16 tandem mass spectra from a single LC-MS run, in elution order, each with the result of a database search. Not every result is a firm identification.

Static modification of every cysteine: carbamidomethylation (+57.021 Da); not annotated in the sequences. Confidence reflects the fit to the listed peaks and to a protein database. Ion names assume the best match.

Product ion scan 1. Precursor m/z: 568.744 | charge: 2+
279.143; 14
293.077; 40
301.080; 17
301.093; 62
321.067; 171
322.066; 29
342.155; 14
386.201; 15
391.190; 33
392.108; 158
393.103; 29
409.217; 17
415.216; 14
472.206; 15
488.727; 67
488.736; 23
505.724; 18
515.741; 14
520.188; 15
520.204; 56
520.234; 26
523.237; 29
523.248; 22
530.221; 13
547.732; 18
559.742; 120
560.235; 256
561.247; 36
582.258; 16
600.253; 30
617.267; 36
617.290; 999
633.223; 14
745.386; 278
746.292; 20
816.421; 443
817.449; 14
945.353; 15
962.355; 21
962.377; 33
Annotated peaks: 391.190 y(3) | 520.234 y(4) | 617.290 y(5) | 520.204 b(4) | 617.267 b(5) | 746.292 b(6) | 962.377 b(8) | 600.253 y(5)-NH3 | 945.353 b(8)-NH3 | 559.742 precursor-H2O++ | 560.235 precursor-NH3++
ID: EM[+15.9949]KDPETDR
Match confidence: likely, 80%
Alternative assignments: something else (unlikely, 20%)

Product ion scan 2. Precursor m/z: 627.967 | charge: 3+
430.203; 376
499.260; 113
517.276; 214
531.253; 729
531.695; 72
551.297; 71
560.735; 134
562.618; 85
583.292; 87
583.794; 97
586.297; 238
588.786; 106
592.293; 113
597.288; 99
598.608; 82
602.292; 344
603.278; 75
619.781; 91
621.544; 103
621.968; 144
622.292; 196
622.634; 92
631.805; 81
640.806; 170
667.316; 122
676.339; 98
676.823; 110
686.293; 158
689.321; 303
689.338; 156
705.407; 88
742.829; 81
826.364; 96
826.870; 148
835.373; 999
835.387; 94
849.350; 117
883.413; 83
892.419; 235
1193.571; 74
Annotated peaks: 430.203 y(4) | 531.253 y(5) | 602.292 y(6) | 689.321 y(7) | 849.350 y(8) | 560.735 y(11)++ | 686.293 y(14)++ | 742.829 y(15)++ | 835.373 y(17)++ | 705.407 b(7) | 517.276 b(11)++ | 1193.571 b(12) | 597.288 b(12)++ | 640.806 b(13)++ | 826.364 y(17)-H2O++ | 826.870 y(17)-NH3++ | 883.413 y(18)-NH3++ | 588.786 b(12)-NH3++ | 631.805 b(13)-H2O++ | 667.316 b(14)-H2O++ | 621.968 precursor-H2O+++ | 622.292 precursor-NH3+++
ID: VLGQLHGGPSSCSATGTN[-17.0265]R
Match confidence: likely, 70%
Alternative assignments: something else (unlikely, 30%)

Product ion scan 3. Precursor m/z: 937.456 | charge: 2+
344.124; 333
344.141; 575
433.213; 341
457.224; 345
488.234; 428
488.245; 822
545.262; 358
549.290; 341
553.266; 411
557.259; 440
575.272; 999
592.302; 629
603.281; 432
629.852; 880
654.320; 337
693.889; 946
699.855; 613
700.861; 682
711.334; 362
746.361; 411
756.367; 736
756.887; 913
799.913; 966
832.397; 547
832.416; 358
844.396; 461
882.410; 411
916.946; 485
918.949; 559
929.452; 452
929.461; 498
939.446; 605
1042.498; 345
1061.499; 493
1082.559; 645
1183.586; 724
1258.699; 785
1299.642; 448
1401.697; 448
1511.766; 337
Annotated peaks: 488.234 y(4) | 575.272 y(5) | 832.397 y(8) | 1082.559 y(10) | 1183.586 y(11) | 592.302 y(11)++ | 699.855 y(13)++ | 1511.766 y(14) | 799.913 y(15)++ | 1042.498 b(9) | 1299.642 b(12) | 557.259 y(5)-H2O | 433.213 int MSIT
ID: [+43.0058]-TMSITNTHLSGISPEDK
Match confidence: probable, 85%
Alternative assignments: something else (unlikely, 15%)
Protein: DNA-directed RNA polymerase subunit beta (NEF87_002137, A0ABY6HSL7) | Organism: Candidatus Lokiarchaeum

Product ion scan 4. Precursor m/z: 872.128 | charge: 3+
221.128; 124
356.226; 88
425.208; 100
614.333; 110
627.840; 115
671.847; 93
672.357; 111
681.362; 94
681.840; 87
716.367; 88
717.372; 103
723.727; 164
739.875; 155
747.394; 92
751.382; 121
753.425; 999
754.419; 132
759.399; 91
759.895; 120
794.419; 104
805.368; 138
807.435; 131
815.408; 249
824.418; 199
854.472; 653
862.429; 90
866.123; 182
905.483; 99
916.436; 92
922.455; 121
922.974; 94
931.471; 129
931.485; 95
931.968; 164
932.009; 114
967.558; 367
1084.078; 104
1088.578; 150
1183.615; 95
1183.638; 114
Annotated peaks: 753.425 y(7) | 854.472 y(8) | 967.558 y(9) | 1183.638 y(11) | 627.840 y(12)++ | 807.435 b(7) | 759.895 b(14)++ | 824.418 b(15)++ | 931.485 b(17)++ | 671.847 b(12)-H2O++ | 751.382 b(14)-NH3++ | 815.408 b(15)-H2O++ | 922.974 b(17)-NH3++ | 221.128 a(2) | 866.123 precursor-H2O+++
ID: TFTVTEKPEVIDASELTAAVTTYK
Match confidence: possible, 40%
Alternative assignments: something else (possible, 60%)

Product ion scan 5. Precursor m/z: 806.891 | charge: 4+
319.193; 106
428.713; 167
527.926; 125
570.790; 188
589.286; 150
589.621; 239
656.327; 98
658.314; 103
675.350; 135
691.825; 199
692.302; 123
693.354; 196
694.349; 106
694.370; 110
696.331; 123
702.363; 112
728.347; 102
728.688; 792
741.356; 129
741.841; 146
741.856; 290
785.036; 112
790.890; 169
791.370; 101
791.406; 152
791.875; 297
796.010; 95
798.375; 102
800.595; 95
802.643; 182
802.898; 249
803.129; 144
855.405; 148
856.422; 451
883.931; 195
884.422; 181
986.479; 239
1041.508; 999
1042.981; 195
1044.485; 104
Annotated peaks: 319.193 y(3) | 693.354 y(6) | 856.422 y(7) | 428.713 y(7)++ | 1041.508 y(9) | 570.790 y(10)++ | 656.327 y(12)++ | 692.302 b(11)++ | 741.841 b(12)++ | 791.370 b(13)++ | 527.926 b(13)+++ | 855.405 b(14)++ | 883.931 b(15)++ | 589.621 b(15)+++ | 1042.981 b(18)++ | 728.688 b(19)+++ | 675.350 y(6)-H2O | 802.643 precursor-NH3++++ | 802.898 precursor-NH3++++ isotope
ID: RHN[+0.9840]MKPEECTVVVQGFGNVGQYTCLTAK
Match confidence: possible, 60%
Alternative assignments: RHNMKPEECTVVVQ[+0.9840]GFGNVGQYTCLTAK (unlikely, 15%); something else (unlikely, 25%)

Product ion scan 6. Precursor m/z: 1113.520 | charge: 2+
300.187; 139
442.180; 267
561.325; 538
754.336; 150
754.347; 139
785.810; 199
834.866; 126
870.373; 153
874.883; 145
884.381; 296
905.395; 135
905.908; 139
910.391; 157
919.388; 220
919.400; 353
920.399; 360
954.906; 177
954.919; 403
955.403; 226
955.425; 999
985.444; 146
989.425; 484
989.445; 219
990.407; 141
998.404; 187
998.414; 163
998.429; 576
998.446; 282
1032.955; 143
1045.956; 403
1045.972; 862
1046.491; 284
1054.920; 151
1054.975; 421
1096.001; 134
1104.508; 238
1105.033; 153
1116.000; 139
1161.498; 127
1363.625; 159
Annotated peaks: 561.325 y(6) | 442.180 b(3) | 1161.498 b(9) | 919.400 b(17)++ | 954.919 b(18)++ | 998.429 b(19)++ | 1054.975 b(20)++ | 910.391 b(17)-H2O++ | 989.425 b(19)-H2O++ | 1045.972 b(20)-H2O++ | 1104.508 precursor-H2O++
ID: MYFLTAHHCGMGTASTAASIV
Match confidence: probable, 90%
Protein: Protease 1 (P15636) | Organism: Achromobacter lyticus

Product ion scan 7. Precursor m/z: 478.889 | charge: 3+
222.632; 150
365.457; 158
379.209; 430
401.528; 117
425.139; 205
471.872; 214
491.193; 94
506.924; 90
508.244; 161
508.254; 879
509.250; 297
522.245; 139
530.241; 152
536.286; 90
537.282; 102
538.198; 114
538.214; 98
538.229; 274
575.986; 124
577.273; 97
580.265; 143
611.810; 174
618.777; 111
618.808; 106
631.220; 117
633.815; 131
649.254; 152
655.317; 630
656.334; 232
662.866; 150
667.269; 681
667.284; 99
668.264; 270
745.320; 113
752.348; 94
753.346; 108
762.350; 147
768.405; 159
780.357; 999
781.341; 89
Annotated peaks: 379.209 y(3) | 508.254 y(4) | 655.317 y(5) | 768.405 y(6) | 425.139 b(4) | 538.229 b(5) | 667.269 b(6) | 780.357 b(7) | 649.254 b(6)-H2O | 762.350 b(7)-H2O
ID: DDGHLEIFEGFR
Match confidence: confident, 99%
Protein: Glutamate dehydrogenase (NEF87_004432, A0ABY6HZ48) | Organism: Candidatus Lokiarchaeum

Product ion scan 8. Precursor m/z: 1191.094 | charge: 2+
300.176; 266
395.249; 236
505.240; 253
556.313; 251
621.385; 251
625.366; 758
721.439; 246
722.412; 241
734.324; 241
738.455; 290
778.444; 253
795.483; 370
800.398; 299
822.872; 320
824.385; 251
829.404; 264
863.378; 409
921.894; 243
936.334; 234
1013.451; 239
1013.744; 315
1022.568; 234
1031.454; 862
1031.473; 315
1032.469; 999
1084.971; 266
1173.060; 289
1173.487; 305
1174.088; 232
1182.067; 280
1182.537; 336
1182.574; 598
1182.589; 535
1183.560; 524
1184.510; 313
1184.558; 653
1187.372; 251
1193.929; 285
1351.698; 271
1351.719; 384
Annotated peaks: 863.378 y(8) | 1031.454 y(10) | 625.366 b(6) | 738.455 b(7) | 795.483 b(8) | 1013.451 y(10)-H2O | 721.439 b(7)-NH3 | 778.444 b(8)-NH3 | 1182.067 precursor-H2O++ | 1182.574 precursor-NH3++
ID: ANIINVIGPETDIPAPDM[+15.9949]NTGGR
Match confidence: possible, 55%
Alternative assignments: ANIINVIGPETDIPAP[+15.9949]DMNTGGR (unlikely, 5%); something else (possible, 40%)

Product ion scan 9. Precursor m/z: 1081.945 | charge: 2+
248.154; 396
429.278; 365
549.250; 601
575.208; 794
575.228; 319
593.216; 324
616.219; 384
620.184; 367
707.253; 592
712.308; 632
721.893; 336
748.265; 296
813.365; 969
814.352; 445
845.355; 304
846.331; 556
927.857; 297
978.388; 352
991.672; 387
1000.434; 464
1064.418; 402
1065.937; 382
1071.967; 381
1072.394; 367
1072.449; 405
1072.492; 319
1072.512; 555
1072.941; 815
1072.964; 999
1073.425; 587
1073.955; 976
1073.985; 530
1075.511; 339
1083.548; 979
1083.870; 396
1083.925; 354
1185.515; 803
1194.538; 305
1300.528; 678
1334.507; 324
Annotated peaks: 549.250 y(5) | 712.308 y(6) | 813.365 y(7) | 1185.515 y(10) | 1300.528 y(11) | 707.253 b(6) | 978.388 b(9) | 927.857 y(17)-NH3++ | 575.208 b(5)-NH3 | 845.355 b(8)-H2O | 846.331 b(8)-NH3 | 1072.941 precursor-H2O++ | 1073.425 precursor-NH3++
ID: QYANDN[+0.9840]GVDGEWTYDDATK
Match confidence: possible, 45%
Alternative assignments: QYAN[+0.9840]DNGVDGEWTYDDATK (unlikely, 25%); Q[+0.9840]YANDNGVDGEWTYDDATK (unlikely, 20%)
Protein: Immunoglobulin G-binding protein G (spg, P06654) | Organism: Streptococcus sp.

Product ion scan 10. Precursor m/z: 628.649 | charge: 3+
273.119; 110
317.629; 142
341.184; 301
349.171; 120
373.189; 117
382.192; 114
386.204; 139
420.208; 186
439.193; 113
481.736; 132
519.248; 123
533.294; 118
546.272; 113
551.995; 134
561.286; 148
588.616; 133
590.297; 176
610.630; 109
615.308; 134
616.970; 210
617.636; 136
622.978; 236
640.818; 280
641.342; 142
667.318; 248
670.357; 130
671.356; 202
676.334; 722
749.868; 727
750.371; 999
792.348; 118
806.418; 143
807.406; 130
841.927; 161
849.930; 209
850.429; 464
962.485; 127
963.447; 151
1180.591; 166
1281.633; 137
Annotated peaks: 349.171 y(3) | 420.208 y(4) | 533.294 y(5) | 670.357 y(6) | 590.297 y(10)++ | 640.818 y(11)++ | 749.868 y(13)++ | 806.418 y(14)++ | 849.930 y(15)++ | 273.119 b(3) | 386.204 b(4) | 676.334 b(12)++ | 546.272 y(9)-NH3++ | 667.318 b(12)-H2O++ | 622.978 precursor-NH3+++ | 750.371 y(13)++ isotope
ID: ANSLFATAFYQHLADSK
Match confidence: likely, 75%
Alternative assignments: something else (unlikely, 25%)

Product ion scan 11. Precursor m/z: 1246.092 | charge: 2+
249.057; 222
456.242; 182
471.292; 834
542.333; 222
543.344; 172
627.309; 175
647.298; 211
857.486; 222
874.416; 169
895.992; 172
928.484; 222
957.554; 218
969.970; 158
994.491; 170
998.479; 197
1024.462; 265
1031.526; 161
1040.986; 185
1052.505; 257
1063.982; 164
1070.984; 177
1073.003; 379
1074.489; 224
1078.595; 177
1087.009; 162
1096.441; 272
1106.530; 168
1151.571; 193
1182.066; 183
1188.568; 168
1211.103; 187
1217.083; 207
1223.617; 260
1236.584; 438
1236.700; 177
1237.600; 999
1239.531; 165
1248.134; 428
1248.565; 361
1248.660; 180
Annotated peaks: 471.292 y(4) | 542.333 y(5) | 957.554 y(9) | 1236.584 precursor-H2O++
ID: MWSQIDESEGIEQSLSQAPNLK at M+1
Match confidence: possible, 40%
Alternative assignments: MWSQ[+0.9840]IDESEGIEQSLSQAPNLK (unlikely, 5%); MWSQIDESEGIEQSLSQ[+0.9840]APNLK (unlikely, 5%); MWSQIDESEGIEQ[+0.9840]SLSQAPNLK (unlikely, 5%); something else (possible, 45%)

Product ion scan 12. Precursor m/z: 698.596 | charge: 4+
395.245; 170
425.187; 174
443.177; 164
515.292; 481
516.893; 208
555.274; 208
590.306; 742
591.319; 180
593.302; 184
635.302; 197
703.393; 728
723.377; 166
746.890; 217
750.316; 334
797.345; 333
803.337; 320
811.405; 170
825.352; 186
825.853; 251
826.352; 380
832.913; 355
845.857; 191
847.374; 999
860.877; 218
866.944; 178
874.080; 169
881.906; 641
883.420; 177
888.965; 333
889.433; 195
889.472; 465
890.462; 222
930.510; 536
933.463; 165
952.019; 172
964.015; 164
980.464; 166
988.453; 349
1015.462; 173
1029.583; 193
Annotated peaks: 635.302 y(6) | 750.316 y(7) | 847.374 y(8) | 1015.462 y(10) | 825.352 y(16)++ | 881.906 y(17)++ | 988.453 y(19)++ | 590.306 b(5) | 703.393 b(6) | 930.510 b(8) | 1029.583 b(9) | 515.292 b(9)++ | 888.965 b(16)++ | 964.015 b(18)-H2O++ | 825.853 y(16)++ isotope | 826.352 y(16)++ 2nd isotope | 889.472 b(16)++ isotope
ID: RFTANIINVIGPETDIPAPDMNTGGR + a sodium ion in place of a proton (+21.982 Da) (site open)
Match confidence: possible, 40%
Alternative assignments: something else (possible, 60%)

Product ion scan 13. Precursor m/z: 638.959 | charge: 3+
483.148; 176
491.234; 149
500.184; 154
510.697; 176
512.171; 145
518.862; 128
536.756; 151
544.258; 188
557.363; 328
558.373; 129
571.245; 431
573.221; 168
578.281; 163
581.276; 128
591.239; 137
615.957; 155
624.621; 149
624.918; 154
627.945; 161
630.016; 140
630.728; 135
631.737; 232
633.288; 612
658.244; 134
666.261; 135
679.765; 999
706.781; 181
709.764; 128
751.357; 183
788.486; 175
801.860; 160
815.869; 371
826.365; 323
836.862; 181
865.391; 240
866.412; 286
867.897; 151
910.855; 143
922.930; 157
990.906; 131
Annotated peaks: 557.363 y(5) | 751.357 y(13)++ | 815.869 y(14)++ | 865.391 y(15)++ | 633.288 precursor-NH3+++
ID: ANVEGIFDDEMVPITVK with a calcium ion in place of two protons (+37.947 Da); the site is not settled
Match confidence: unlikely, 35%
Alternative assignments: something else (likely, 65%)

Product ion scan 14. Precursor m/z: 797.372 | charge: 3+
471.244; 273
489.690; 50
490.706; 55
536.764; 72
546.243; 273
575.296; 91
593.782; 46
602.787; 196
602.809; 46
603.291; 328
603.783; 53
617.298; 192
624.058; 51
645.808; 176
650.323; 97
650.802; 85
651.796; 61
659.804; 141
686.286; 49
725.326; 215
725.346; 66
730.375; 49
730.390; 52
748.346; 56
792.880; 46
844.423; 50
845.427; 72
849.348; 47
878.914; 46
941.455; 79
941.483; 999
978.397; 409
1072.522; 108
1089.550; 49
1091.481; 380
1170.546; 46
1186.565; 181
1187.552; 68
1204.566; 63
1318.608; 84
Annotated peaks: 1186.565 y(10) | 593.782 y(10)++ | 650.323 y(11)++ | 617.298 b(5) | 1091.481 b(10) | 546.243 b(10)++ | 1204.566 b(11) | 602.787 b(11)++ | 686.286 b(12)++ | 878.914 y(16)-NH3++ | 1187.552 b(11)-NH3
ID: TRDIMVGTGCIEMSNNILISK, carrying a calcium ion in place of two protons (+37.947 Da) at an undetermined site
Match confidence: unlikely, 35%
Alternative assignments: something else (likely, 65%)

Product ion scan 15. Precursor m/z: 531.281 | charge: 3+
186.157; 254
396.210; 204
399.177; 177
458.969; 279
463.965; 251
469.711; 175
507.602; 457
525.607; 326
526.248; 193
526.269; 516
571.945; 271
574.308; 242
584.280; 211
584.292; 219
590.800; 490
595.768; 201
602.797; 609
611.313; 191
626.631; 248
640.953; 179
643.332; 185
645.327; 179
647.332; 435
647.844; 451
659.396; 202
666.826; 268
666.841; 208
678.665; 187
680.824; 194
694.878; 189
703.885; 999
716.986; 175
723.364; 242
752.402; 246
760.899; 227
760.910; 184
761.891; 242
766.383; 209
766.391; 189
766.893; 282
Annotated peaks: nothing assigned
ID: unknown

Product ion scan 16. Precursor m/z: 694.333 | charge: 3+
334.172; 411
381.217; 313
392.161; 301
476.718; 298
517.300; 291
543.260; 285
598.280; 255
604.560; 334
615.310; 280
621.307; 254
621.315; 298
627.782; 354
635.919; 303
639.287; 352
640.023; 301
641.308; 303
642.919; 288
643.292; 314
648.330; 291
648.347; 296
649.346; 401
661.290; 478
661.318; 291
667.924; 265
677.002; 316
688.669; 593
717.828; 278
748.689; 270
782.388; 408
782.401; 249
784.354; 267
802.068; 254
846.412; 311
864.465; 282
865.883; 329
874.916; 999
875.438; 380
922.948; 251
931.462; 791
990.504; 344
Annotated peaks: nothing assigned
ID: none found

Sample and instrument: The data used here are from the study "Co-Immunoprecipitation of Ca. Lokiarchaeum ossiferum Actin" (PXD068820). The sample originates from Candidatus Lokiarchaeum ossiferum. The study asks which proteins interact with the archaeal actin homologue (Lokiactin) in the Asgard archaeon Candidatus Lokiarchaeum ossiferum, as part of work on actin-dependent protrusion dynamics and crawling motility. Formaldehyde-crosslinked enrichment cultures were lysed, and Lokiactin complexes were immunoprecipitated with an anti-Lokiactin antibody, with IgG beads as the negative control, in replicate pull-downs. Conditions of this sample: material: formaldehyde-crosslinked cell lysate; treatment: IgG beads (control); extract: immunoprecipitation, on-bead digest. Digestion was done with trypsin. For these measurements the instrument was timsTOF HT.